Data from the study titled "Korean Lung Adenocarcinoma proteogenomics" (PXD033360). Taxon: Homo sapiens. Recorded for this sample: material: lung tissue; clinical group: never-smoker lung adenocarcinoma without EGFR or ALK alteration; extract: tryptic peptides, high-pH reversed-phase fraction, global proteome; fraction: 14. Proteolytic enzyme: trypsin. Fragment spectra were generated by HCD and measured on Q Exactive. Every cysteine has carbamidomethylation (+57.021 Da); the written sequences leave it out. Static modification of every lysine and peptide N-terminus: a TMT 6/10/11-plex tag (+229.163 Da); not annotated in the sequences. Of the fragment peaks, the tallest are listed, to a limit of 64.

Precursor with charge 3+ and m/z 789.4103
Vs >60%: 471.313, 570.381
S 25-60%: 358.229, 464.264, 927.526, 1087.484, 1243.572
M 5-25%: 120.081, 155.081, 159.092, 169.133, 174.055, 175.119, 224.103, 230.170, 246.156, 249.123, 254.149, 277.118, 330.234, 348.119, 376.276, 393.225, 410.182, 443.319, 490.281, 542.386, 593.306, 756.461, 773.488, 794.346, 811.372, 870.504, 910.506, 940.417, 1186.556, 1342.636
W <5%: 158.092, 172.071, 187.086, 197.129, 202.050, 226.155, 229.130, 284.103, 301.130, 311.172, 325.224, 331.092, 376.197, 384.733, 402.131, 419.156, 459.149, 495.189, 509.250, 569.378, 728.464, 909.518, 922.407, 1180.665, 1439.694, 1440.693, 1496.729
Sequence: QIVWNGPVGVFEW(+31.99)EAFAR (probable)
Mods: dioxidation on W13
Formula: C109[13C]4H161N26[15N]O29
Precursor mass error: +1.4 ppm
Explained intensity: 90%
Protein's organism: Homo sapiens
Ion assignments: 570.381: b3 | 471.313: b2 | 1087.484: y8 | 927.526: b6 | 358.229: b1 | 1243.572: y10 | 464.264: y4 | 756.461: b4 | 794.346: y6-NH3 | 940.417: y7 | 120.081: immonium F | 870.504: b5 | 169.133: int. PV-CO | 159.092: immonium W | 811.372: y6 | 175.119: y1 | 230.170: tag ion | 254.149: int. GPV | 443.319: a2 | 593.306: y5 | 393.225: y3 | 542.386: a3 | 155.081: int. GP | 277.118: int. FE | 910.506: b6-NH3 | 348.119: int. EW(+31.99) | 246.156: y2 | 330.234: a1 | 249.123: int. FE-CO | 1342.636: y11 | 1186.556: y9 | 728.464: a4 | 909.518: b6-H2O | 229.130: y2-NH3 | 376.197: y3-NH3 | 419.156: int. W(+31.99)EA | 1440.693: y12 13C | 922.407: y7-H2O | 495.189: int. FEW(+31.99) | 311.172: int. GPVG | 197.129: int. PV | 301.130: int. WN | 158.092: y1-NH3 | 1180.665: b9 | 1496.729: y13 | 1439.694: y12 | 172.071: int. NG